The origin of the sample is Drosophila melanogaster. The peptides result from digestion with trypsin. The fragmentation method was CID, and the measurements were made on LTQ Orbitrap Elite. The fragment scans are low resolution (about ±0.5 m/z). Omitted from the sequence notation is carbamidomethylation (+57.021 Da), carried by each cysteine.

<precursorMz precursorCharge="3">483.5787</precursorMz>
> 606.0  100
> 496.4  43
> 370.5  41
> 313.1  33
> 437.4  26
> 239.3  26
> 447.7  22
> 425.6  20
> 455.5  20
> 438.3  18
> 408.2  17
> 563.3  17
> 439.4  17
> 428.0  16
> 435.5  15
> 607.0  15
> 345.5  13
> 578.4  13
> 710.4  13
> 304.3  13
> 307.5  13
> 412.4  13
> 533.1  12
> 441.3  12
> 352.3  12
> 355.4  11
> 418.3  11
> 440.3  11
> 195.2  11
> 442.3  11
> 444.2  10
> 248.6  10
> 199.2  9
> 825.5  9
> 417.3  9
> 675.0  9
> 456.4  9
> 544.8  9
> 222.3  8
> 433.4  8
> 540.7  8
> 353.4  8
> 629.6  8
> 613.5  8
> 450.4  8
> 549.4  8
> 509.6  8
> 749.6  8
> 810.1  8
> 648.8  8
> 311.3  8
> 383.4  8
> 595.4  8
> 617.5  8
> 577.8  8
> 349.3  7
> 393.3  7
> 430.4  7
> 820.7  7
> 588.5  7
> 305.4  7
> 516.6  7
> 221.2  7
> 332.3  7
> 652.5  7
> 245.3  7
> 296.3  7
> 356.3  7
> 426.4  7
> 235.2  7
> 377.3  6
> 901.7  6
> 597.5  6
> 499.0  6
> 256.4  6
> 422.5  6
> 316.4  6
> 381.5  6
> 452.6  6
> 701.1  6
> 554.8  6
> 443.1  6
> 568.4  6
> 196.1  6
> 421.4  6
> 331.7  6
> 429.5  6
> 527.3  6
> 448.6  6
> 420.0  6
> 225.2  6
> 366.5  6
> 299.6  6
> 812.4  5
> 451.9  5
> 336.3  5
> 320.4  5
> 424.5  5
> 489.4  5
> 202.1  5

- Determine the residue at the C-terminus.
  It is arginine (R).

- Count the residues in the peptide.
  12 residues in total.

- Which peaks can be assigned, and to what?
  - 239.3: b2
- 313.1: y5^2
- 352.3: b3
- 370.5: y6^2
- 428.0: y7^2
- 496.4: y4
- 549.4: y9^2
- 595.4: b5
- 606.0: y10^2
- 710.4: b6
- 825.5: b7

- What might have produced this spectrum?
  THLNEDDKAHLR (confidence 99%)

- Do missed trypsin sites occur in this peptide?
  1 (after K8).

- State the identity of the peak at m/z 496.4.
  m/z 496.4 is assigned as y4, that is, the last 4 residues (AHLR), charge 1+.